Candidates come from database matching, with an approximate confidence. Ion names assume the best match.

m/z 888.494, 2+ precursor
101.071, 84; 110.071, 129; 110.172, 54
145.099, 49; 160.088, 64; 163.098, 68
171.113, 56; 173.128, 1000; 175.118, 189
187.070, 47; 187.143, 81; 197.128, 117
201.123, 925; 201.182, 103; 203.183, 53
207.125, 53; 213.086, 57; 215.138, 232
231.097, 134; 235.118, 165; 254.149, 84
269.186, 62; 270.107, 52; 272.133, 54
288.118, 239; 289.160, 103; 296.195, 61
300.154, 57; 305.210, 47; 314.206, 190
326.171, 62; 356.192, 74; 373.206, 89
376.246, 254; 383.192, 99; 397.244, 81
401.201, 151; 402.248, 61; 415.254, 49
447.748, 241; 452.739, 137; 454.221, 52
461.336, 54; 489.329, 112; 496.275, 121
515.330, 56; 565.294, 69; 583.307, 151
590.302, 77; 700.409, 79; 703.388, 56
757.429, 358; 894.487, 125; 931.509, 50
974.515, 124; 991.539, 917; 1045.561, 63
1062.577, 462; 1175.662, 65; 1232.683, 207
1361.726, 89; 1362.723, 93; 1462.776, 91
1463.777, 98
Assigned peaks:
imm. Q	101.071
imm. H	110.071
internal-GI	171.113
a2+	173.128
y1+	175.118
internal-EG	187.070
internal-LT-CO	187.143
internal-LT-H2O	197.128
b2+	201.123
internal-PH-CO	207.125
internal-TE-H2O	213.086
internal-LT	215.138
internal-TE	231.097
internal-PH	235.118
internal-TEG-H2O	270.107
y2-NH3+	272.133
internal-TEG	288.118
y2+	289.160
b3-H2O+	296.195
internal-EGI	300.154
b3+	314.206
internal-GGQL	356.192
b4-H2O+	397.244
internal-LTEG	401.201
y3+	402.248
b4+	415.254
y8++	447.748
y9++	496.275
y4+	515.330
b6-H2O+	583.307
internal-PHGGQL	590.302
y6+	700.409
y7+	757.429
y8+	894.487
y9-NH3+	974.515
y9+	991.539
y10-NH3+	1045.561
y10+	1062.577
y11+	1175.662
y12+	1232.683
y13+	1361.726
y13+ iso1	1362.723
y14+	1462.776
y14+ iso1	1463.777
Best match: TVLTEGIAPHGGQLINR - confident, 99%
Modifications: none | Formula: C77H130N24O24 | Intensity explained: 83% | Backbone bonds with an ion: 14 of 16 | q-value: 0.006 | Taxon: Microcystis aeruginosa | Precursor neutral mass: 1774.973 Da

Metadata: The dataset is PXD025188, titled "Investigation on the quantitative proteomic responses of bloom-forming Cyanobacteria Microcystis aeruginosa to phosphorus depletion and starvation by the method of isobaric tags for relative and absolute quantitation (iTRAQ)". Taxon: Microcystis aeruginosa. Sample details: strain: FACHB-905; material: cells; medium: BG-11 with varied phosphorus; time: 7 days; mixed conditions: phosphorus 5.4 mg/L (2 replicates), 0.054 mg/L (3 replicates), 0 mg/L (3 replicates); fraction: SCX fraction 10. Digestion was done with trypsin. Fragmentation was carried out by HCD, with Q Exactive HF as the instrument.